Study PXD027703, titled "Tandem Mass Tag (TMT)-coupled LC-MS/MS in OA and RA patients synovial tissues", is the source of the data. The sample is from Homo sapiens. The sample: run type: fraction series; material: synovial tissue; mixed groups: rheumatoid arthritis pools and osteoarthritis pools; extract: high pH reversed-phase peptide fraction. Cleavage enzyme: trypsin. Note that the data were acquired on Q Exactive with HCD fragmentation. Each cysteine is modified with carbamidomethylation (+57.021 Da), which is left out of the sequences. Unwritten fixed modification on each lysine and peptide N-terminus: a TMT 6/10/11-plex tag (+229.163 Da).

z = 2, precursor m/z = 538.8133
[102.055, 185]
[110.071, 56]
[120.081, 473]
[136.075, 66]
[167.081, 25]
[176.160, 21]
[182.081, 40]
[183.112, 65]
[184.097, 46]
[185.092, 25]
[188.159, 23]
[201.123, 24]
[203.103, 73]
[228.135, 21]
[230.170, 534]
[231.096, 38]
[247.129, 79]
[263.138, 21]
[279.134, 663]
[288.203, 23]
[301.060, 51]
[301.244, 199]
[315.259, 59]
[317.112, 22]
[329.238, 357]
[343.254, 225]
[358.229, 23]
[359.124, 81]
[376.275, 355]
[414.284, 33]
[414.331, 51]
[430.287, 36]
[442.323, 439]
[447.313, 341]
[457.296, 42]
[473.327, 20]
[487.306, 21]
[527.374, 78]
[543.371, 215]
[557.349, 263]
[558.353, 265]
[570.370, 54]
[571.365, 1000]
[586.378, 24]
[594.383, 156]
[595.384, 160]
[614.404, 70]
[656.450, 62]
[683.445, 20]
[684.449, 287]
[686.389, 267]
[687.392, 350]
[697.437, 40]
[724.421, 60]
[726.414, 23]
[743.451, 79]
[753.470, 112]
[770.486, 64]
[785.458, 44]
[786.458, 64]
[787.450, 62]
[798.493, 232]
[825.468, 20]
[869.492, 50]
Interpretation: VIEINPY, good
Mods: only the fixed ones
Calculated monoisotopic mass: 1075.6117 Da
Precursor error: +0.4 ppm
Share of listed intensity explained: 48%
Backbone bonds with an ion: 6 of 6
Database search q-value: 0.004
Termini: one end was not made by the enzyme
Peaks accounted for: 102.055 = imm E, 136.075 = imm Y, 182.081 = y(1), 230.170 = intact tag, 279.134 = y(2), 301.244 = a(1), 329.238 = b(1), 414.331 = a(2), 442.323 = b(2), 543.371 = a(3), 571.365 = b(3), 656.450 = a(4), 684.449 = b(4), 798.493 = b(5)